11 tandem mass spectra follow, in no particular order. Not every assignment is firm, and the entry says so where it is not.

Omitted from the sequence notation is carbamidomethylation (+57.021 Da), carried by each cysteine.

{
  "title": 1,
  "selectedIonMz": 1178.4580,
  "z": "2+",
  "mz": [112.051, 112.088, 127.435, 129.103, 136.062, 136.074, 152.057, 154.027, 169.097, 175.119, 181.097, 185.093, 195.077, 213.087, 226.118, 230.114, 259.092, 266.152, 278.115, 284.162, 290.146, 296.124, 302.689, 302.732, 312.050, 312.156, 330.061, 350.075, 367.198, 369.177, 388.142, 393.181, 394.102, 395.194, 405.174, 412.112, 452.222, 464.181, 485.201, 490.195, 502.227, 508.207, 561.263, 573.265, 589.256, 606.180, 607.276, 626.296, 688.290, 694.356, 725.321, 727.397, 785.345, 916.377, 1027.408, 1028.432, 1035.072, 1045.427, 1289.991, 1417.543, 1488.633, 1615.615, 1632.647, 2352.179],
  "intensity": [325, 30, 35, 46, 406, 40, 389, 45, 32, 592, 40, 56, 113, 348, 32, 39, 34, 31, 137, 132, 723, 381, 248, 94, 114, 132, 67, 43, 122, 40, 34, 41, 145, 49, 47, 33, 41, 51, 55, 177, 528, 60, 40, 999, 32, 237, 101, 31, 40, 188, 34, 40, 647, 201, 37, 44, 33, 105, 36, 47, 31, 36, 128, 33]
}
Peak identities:
mz,ion
175.119,y1+ +R
290.146,y2+ +D
405.174,y3+ +D
502.227,y4+ +P
573.265,y5+ +A
688.290,y6+ +D
785.345,y7+ +P
916.377,y8+ +M
1045.427,y9+ +E
1417.543,y12+ +NEE
1632.647,y15+ +GSA
412.112,b3+ +ETT(ph)
485.201,y4-NH3+
1027.408,y9-H2O+
1615.615,y15-NH3+
213.087,b2-H2O+
394.102,b3-H2O+
606.180,b5-H2O+
169.097,AP internal
259.092,EE internal
312.156,PDV internal
369.177,PDVG internal
112.088,imm R-NH3
Match: ETT(ph)PDVGSANEEEMPDAPDDR at M+1
How sure: favoured
Lower-ranked matches: ET(ph)TPDVGSANEEEMPDAPDDR at M+1, outside chance
Species: Neurospora crassa

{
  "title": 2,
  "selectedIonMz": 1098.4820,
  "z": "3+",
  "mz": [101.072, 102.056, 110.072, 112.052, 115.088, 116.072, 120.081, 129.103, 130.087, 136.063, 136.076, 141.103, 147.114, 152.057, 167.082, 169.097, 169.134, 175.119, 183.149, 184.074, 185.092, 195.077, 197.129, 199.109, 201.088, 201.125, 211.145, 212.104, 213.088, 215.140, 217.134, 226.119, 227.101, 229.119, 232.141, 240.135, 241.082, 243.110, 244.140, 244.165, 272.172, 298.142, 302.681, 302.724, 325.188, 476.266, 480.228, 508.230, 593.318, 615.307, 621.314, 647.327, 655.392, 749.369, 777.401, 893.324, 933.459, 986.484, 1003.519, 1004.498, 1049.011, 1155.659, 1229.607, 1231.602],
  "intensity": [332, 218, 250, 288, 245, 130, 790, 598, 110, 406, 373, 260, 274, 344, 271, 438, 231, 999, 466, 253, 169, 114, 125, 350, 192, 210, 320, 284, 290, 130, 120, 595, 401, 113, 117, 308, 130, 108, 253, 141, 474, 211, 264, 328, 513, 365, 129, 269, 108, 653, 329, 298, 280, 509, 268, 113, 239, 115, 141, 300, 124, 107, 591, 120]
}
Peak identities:
mz,ion
175.119,y1+ +R
243.110,b2+ +NQ
508.230,b4+ +QH
621.314,b5+ +I
749.369,b6+ +Q
244.140,y2-H3PO4+
227.101,y3-NH3++
933.459,y8-H3PO4+
1004.498,y9-H3PO4+
1229.607,y11-H3PO4+
615.307,y11-H3PO4++
777.401,y14-H3PO4++
593.318,a5+
325.188,PLN internal
476.266,HIQP internal
101.072,imm Q
102.056,imm E
110.072,imm H
136.076,imm Y
Match: NQQHIQPDEGYSEDPLNPQANSSCLKS(ph)R at M+1
How sure: uncertain
Lower-ranked matches: NQQHIQPDEGYSEDPLNPQANSS(ph)CLKSR at M+1, outside chance; NQQHIQPDEGYSEDPLNPQANS(ph)SCLKSR at M+1, outside chance
Species: Neurospora crassa

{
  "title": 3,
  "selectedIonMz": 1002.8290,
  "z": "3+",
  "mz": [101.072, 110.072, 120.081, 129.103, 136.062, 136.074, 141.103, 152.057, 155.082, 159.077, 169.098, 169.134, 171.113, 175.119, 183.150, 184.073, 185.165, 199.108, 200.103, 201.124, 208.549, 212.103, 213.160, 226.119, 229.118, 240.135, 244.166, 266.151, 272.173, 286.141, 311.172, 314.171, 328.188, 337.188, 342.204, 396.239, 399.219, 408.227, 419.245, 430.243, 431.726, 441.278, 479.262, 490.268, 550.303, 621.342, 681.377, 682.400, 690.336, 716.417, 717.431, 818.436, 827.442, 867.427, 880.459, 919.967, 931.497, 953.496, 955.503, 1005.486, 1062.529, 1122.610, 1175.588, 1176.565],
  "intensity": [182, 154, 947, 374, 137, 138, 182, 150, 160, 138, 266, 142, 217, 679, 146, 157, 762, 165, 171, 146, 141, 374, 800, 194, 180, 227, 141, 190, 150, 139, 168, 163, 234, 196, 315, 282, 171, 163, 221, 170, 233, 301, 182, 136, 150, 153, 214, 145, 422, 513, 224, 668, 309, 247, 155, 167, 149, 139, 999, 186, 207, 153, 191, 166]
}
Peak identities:
mz,ion
175.119,y1+ +R
430.243,y4+ +PTG
955.503,y9+
867.427,y16++
213.160,b2+ +VL
441.278,b4+ +LD
818.436,y16-H3PO4++
1005.486,y20-H3PO4++
185.165,a2+
286.141,DVA internal
328.188,LDV internal
342.204,LLD internal
120.081,imm F
Match: VLLDVASSLGDSDPTSGLRS(ph)PPPFSPTGR at M+1
How sure: favoured
Lower-ranked matches: VLLDVASSLGDSDPTS(ph)GLRSPPPFSPTGR at M+1, outside chance; VLLDVASSLGDSDPT(ph)SGLRSPPPFSPTGR at M+1, outside chance
Species: Neurospora crassa

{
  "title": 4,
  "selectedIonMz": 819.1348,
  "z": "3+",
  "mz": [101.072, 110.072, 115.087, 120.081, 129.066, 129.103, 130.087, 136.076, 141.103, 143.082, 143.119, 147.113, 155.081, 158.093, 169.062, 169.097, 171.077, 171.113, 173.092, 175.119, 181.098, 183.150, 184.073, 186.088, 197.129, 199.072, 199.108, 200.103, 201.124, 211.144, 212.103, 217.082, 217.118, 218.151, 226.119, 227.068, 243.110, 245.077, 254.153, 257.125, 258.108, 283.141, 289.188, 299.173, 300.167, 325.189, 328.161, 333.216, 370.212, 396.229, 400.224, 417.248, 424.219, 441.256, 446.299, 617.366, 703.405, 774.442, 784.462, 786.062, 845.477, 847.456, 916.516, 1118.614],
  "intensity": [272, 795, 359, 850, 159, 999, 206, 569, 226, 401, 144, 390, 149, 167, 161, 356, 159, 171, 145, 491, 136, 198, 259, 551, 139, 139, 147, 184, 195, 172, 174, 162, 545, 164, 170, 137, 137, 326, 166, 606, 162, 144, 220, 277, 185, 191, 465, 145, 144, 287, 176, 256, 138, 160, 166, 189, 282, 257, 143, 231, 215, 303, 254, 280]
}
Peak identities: none made
Match: no confident match

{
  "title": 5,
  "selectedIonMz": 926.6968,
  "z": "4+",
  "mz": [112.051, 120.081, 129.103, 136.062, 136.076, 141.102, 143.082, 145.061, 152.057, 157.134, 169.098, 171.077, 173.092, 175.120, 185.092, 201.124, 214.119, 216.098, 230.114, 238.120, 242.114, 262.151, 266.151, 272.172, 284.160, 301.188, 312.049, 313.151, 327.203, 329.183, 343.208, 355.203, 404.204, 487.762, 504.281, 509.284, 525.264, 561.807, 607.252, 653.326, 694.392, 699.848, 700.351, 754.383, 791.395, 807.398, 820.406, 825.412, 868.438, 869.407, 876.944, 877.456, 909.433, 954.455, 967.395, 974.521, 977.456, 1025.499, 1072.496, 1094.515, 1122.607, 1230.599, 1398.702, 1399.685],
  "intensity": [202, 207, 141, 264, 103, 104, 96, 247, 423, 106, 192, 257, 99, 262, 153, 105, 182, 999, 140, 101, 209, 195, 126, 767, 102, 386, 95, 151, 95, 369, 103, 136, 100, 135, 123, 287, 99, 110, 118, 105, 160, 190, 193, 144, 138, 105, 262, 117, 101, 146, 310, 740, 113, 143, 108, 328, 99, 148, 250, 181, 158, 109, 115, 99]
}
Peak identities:
mz,ion
175.120,y1+ +R
272.172,y2+ +P
1072.496,y9+
145.061,b2+ +SG
216.098,b3+ +A
329.183,b4+ +I
974.521,y9-H3PO4+
487.762,y9-H3PO4++
301.188,a4+
266.151,PPA internal
525.264,PPASTA internal
Match: SGAIPPASTAQTAEASVSTTTVTTGSQGAPGTHQLS(ph)PR at M+1
How sure: uncertain
Lower-ranked matches: SGAIPPASTAQTAEASVSTTTVTTGSQGAPGT(ph)HQLSPR at M+1, outside chance

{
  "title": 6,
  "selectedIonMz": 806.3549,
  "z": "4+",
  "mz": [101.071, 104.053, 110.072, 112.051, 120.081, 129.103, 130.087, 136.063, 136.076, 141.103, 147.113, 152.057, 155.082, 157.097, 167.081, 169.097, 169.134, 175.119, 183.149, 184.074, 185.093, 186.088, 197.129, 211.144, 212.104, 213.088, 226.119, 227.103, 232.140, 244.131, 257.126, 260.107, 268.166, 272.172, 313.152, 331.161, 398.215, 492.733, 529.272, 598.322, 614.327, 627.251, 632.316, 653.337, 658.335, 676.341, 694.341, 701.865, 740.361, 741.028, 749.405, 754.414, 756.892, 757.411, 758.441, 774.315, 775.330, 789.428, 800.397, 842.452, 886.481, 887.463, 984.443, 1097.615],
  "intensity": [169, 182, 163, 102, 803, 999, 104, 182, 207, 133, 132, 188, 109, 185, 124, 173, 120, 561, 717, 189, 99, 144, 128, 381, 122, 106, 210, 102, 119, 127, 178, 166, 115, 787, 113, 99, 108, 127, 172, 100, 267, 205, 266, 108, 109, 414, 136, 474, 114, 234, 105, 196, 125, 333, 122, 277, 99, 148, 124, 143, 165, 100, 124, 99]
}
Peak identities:
mz,ion
175.119,y1+ +R
272.172,y2+ +P
627.251,y5+ +STS(ph)
774.315,y6+ +F
984.443,y8+ +PL
492.733,y8++
157.097,b2+ +GV
244.131,b3+ +S
754.414,b8+
529.272,y5-H3PO4+
676.341,y6-H3PO4+
789.428,y7-H3PO4+
886.481,y8-H3PO4+
226.119,b3-H2O+
129.103,a2+
141.103,AP-CO internal
169.097,AP internal
169.134,PV-CO internal
183.149,PL-CO internal
185.093,PD-CO internal
197.129,PV internal
211.144,PL internal
213.088,PD internal
227.103,PE internal
268.166,PVA internal
313.152,SDK-H2O internal
331.161,SDK internal
104.053,imm M
110.072,imm H
120.081,imm F
Match: GVSDKPVAPEEMS(ph)PHPDDTPAPLFSTS(ph)PR at M+1
How sure: uncertain
Lower-ranked matches: GVSDKPVAPEEMSPHPDDT(ph)PAPLFSTS(ph)PR at M+1, outside chance; GVSDKPVAPEEMS(ph)PHPDDTPAPLFS(ph)TSPR at M+1, outside chance

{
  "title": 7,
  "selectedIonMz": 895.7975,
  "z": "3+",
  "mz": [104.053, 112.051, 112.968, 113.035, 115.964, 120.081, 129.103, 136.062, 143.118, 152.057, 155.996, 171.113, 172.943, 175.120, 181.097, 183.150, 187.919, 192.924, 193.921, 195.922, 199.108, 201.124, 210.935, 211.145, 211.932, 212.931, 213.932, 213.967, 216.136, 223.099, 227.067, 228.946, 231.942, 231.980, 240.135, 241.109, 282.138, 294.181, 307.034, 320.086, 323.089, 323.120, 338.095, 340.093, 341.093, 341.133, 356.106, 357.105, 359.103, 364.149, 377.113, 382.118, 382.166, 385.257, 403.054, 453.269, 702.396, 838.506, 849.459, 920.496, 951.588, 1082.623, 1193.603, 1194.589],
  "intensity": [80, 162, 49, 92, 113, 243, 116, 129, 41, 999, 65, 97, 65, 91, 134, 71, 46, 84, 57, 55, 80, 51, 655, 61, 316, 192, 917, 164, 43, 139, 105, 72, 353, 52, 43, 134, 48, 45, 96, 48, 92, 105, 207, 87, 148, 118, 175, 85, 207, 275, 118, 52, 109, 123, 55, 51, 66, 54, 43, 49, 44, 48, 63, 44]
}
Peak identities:
mz,ion
175.120,y1+ +R
385.257,y3+ +PI
171.113,b2+ +GL
838.506,b8+
951.588,b9+ +L
1082.623,b10+ +M
702.396,y6-H3PO4+
849.459,y7-H3PO4+
920.496,y8-H3PO4+
1193.603,y11-H3PO4+
240.135,b3-H2O+
143.118,a2+
104.053,imm M
120.081,imm F
Match: GLSKPLLELMPTLGTDAFTFS(ph)PIR at M+1
How sure: favoured
Lower-ranked matches: GLSKPLLELMPTLGTDAFT(ph)FSPIR at M+1, outside chance
Species: Neurospora crassa

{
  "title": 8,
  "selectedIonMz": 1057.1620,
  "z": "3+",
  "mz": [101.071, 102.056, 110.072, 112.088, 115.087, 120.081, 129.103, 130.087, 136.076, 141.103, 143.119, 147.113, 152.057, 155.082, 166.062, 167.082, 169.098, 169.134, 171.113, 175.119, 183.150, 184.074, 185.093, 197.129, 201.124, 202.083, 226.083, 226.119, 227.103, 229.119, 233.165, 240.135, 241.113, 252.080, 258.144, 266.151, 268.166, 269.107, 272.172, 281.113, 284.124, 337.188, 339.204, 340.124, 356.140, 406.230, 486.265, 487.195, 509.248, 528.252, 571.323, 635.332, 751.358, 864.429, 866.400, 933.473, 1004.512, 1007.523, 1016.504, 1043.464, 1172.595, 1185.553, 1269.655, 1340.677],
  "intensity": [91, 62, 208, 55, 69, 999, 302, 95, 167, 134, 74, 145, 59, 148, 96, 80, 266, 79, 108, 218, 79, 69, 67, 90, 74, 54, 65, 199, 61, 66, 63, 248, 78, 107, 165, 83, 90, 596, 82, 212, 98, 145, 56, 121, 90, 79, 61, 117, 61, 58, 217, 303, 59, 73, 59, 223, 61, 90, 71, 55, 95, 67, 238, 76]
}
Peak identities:
mz,ion
147.113,y1+ +K
406.230,y4+ +STA
933.473,y9+
1004.512,y10+ +A
1172.595,y12+ +PA
1269.655,y13+ +P
635.332,y13++
269.107,b2+ +MH
356.140,b3+ +S
1043.464,b9+
129.103,y1-H2O+
130.087,y1-NH3+
201.124,y2-NH3+
241.113,a2+
240.135,PAA internal
266.151,APP internal
268.166,PAV internal
337.188,APPA internal
339.204,PAVA internal
528.252,PAIMD internal
102.056,imm E
110.072,imm H
112.088,imm R-NH3
Match: MHSSVESERPASPS(ph)PAVAPPAAPAIMDSTAK
How sure: uncertain
Lower-ranked matches: MHSSVESERPAS(ph)PSPAVAPPAAPAIMDSTAK, uncertain
Species: Neurospora crassa

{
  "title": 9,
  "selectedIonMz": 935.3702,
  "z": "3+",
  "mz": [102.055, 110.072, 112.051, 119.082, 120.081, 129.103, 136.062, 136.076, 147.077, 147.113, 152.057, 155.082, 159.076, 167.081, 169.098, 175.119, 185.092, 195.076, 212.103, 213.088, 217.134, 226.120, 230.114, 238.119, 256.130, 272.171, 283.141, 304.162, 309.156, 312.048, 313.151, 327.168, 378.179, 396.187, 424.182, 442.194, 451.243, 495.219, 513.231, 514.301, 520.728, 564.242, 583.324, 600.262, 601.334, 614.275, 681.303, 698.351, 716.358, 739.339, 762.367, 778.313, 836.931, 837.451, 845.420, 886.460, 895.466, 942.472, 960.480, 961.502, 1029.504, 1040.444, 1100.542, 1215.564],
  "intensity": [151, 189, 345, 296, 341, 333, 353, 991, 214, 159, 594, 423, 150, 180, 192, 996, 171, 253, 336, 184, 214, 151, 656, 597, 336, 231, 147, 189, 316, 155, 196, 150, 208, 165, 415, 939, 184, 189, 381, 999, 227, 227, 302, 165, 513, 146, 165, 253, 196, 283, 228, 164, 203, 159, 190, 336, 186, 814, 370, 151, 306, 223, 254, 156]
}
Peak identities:
mz,ion
175.119,y1+ +R
304.162,y2+ +E
514.301,y4+ +PL
681.303,y5+ +S(ph)
1040.444,y8+ +PFD
520.728,y8++
564.242,y9++ +S
230.114,b2+ +TQ
583.324,y5-H3PO4+
698.351,y6-H3PO4+
778.313,y6-H2O+
845.420,y7-H3PO4+
942.472,y8-H3PO4+
1029.504,y9-H3PO4+
1100.542,y10-H3PO4+
1215.564,y11-H3PO4+
212.103,b2-H2O+
213.088,b2-NH3+
313.151,b3-H2O+
442.194,b4-H2O+
513.231,b5-H2O+
614.275,b6-H2O+
155.082,PG internal
159.076,GT internal
167.081,SP-H2O internal
185.092,SP internal
238.119,PGT-H2O internal
256.130,PGT internal
327.168,PGTA internal
102.055,imm E
120.081,imm F
136.076,imm Y
Match: TQTEATSDS(ph)YPGTADASPFDS(ph)PLER at M+1
How sure: outside chance
Lower-ranked matches: TQT(ph)EATSDSYPGTADASPFDS(ph)PLER at M+1, outside chance; TQTEATSDSYPGT(ph)ADASPFDS(ph)PLER at M+1, outside chance; TQTEATS(ph)DSYPGTADASPFDS(ph)PLER at M+1, outside chance

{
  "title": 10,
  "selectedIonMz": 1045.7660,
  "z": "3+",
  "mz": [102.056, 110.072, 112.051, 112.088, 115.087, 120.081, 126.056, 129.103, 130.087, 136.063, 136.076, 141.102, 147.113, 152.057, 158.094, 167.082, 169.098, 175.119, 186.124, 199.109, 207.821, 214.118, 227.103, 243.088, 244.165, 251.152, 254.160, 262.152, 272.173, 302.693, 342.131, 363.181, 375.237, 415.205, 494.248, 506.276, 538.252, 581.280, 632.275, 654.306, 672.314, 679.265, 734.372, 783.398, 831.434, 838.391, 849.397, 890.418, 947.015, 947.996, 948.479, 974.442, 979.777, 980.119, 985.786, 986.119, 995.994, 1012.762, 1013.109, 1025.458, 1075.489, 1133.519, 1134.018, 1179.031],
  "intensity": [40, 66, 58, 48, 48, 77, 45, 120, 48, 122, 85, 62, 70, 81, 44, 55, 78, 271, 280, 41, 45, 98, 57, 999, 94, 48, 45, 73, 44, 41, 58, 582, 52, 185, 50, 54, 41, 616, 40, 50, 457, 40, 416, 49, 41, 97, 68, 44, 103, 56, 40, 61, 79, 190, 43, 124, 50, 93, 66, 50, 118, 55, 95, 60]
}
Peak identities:
mz,ion
175.119,y1+ +R
363.181,y3+ +GM
672.314,y6+ +PPD
632.275,y12++
415.205,b5+
158.094,y1-NH3+
654.306,y6-H2O+
838.391,y8-H3PO4+
1179.031,y23-H3PO4++
494.248,b6-H2O+
581.280,b7-H3PO4+
112.088,imm R-NH3
136.076,imm Y
Match: GGSGRPS(ph)PPNGYSAPYMNGGGRPS(ph)PPDGMR at M+2
How sure: uncertain
Lower-ranked matches: none

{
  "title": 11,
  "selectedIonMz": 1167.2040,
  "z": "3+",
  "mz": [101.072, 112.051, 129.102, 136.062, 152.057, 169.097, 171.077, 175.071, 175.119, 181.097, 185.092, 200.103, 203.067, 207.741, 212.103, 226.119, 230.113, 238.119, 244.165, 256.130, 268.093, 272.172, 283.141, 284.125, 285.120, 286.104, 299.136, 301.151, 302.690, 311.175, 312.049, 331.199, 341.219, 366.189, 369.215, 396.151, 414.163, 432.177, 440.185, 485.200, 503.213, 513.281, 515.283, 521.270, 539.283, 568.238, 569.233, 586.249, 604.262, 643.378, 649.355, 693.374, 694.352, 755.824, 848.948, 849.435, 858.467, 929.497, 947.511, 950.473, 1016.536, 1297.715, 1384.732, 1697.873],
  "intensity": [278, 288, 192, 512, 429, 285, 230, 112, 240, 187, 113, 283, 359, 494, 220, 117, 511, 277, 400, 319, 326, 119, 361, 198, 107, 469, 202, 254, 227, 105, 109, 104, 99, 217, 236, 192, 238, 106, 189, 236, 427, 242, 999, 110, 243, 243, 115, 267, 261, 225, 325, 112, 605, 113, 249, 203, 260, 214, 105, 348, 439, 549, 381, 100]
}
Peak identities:
mz,ion
244.165,y2+ +PK
331.199,y3+ +S
515.283,y5+ +PS
643.378,y6+ +K
858.467,y8+ +SQ
929.497,y9+ +A
1016.536,y10+ +S
1297.715,y13+ +PAL
649.355,y13++
1384.732,y14+ +S
1697.873,y17+ +NAQ
849.435,y17++
947.511,y19++ +PV
203.067,b2+ +DS
432.177,b4+ +TQ
503.213,b5+ +A
604.262,b6+ +T
129.102,y1-H2O+
286.104,b3-H2O+
414.163,b4-H2O+
485.200,b5-H2O+
586.249,b6-H2O+
175.071,a2+
238.119,PSA-H2O internal
256.130,PSA internal
283.141,TQA-H2O internal
301.151,TQA internal
369.215,PSAL internal
101.072,imm Q
Match: DSTQATPSALS(ph)T(ph)PSTPVNAQSPALSASQKPSSPK at M+1
How sure: outside chance
Lower-ranked matches: DSTQATPSALS(ph)TPST(ph)PVNAQSPALSASQKPSSPK at M+1, outside chance; DSTQATPSALST(ph)PST(ph)PVNAQSPALSASQKPSSPK at M+1, outside chance; DSTQATPS(ph)ALST(ph)PSTPVNAQSPALSASQKPSSPK at M+1, outside chance

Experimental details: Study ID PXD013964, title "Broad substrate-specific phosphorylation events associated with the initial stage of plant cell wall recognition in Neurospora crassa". Sample origin: Neurospora crassa. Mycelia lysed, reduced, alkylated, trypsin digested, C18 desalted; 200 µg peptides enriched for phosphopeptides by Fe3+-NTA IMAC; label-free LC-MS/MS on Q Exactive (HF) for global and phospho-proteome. Peptides were produced with trypsin as the protease.